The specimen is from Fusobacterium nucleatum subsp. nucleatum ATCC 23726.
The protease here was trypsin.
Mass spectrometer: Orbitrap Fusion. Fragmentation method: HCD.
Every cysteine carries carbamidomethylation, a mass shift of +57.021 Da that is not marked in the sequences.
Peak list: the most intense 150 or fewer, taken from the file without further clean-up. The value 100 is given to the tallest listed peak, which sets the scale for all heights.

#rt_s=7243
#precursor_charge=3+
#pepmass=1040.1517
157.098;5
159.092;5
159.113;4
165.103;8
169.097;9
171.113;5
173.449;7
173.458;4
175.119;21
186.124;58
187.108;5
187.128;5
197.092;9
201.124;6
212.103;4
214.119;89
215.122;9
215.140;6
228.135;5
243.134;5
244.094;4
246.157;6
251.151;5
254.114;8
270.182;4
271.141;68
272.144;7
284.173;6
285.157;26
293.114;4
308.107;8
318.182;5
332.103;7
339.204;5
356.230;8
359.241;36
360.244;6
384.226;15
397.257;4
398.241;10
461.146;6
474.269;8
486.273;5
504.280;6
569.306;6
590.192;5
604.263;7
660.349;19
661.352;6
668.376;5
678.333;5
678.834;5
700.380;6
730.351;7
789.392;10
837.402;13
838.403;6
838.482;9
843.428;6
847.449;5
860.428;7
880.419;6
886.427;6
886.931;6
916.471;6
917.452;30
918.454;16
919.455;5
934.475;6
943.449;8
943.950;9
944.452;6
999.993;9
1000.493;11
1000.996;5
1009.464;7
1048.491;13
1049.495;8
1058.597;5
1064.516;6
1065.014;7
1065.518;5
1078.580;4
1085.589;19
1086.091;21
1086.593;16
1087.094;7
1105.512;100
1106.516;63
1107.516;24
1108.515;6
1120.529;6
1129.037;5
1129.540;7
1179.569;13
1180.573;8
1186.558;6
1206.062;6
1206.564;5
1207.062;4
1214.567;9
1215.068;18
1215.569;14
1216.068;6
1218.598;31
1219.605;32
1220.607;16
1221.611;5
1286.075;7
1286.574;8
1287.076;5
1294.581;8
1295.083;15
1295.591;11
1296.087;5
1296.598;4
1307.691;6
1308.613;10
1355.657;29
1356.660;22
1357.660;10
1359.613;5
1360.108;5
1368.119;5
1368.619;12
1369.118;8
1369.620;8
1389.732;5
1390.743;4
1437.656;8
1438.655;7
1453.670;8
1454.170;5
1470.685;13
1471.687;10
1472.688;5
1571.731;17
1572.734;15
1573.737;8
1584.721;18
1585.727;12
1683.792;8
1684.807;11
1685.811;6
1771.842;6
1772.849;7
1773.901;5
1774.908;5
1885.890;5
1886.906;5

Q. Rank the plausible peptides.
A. NVGLFCGNEELNSLTDHIGMGAEWDLAR (0.99)

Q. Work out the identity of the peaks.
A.
- internal VG, 157.098
- imm W, 159.092
- internal GL, 171.113
- y1, 175.119
- a2, 186.124
- a2 M+1, 187.128
- b2-NH3, 197.092
- internal SL, 201.124
- b2, 214.119
- b2 M+1, 215.122
- internal LT, 215.140
- internal LN, 228.135
- internal EL, 243.134
- internal NE, 244.094
- y2, 246.157
- internal HI, 251.151
- b3-NH3, 254.114
- internal VGL, 270.182
- b3, 271.141
- b3 M+1, 272.144
- internal FC, 308.107
- internal GLF, 318.182
- internal CGN, 332.103
- a4, 356.230
- y3, 359.241
- y3 M+1, 360.244
- b4, 384.226
- internal CGNE, 461.146
- y4, 474.269
- y5, 660.349
- y5 M+1, 661.352
- y12(2+), 678.333
- y12(2+) M+1, 678.834
- y6, 789.392
- y7, 860.428
- y16(2+), 886.427
- y16(2+) M+1, 886.931
- y8, 917.452
- y8 M+1, 918.454
- y8 M+2, 919.455
- y17(2+), 943.449
- y17(2+) M+1, 943.950
- y17(2+) M+2, 944.452
- y18(2+), 999.993
- y18(2+) M+1, 1000.493
- y18(2+) M+2, 1000.996
- y9, 1048.491
- y9 M+1, 1049.495
- y19(2+), 1064.516
- y19(2+) M+1, 1065.014
- y19(2+) M+2, 1065.518
- y10, 1105.512
- y10 M+1, 1106.516
- y10 M+2, 1107.516
- y10 M+3, 1108.515
- y20-NH3(2+), 1120.529
- y20(2+), 1129.037
- y20(2+) M+1, 1129.540
- y22-NH3(2+), 1206.062
- y22-NH3(2+) M+1, 1206.564
- y22-NH3(2+) M+2, 1207.062
- y22(2+), 1214.567
- y22(2+) M+1, 1215.068
- y22(2+) M+2, 1215.569
- y22(2+) M+3, 1216.068
- y11, 1218.598
- y11 M+1, 1219.605
- y11 M+2, 1220.607
- y11 M+3, 1221.611
- y23-NH3(2+), 1286.075
- y23-NH3(2+) M+1, 1286.574
- y23-NH3(2+) M+2, 1287.076
- y23(2+), 1294.581
- y23(2+) M+1, 1295.083
- y23(2+) M+2, 1295.591
- y23(2+) M+3, 1296.087
- y12, 1355.657
- y12 M+1, 1356.660
- y12 M+2, 1357.660
- y24-NH3(2+), 1359.613
- y24-NH3(2+) M+1, 1360.108
- y24(2+), 1368.119
- y24(2+) M+1, 1368.619
- y24(2+) M+2, 1369.118
- y24(2+) M+3, 1369.620
- y13-NH3, 1453.670
- y13, 1470.685
- y13 M+1, 1471.687
- y13 M+2, 1472.688
- y14, 1571.731
- y14 M+1, 1572.734
- y14 M+2, 1573.737
- y15, 1684.807
- y15 M+1, 1685.811
- y16, 1771.842
- y16 M+1, 1772.849
- y17, 1885.890
- y17 M+1, 1886.906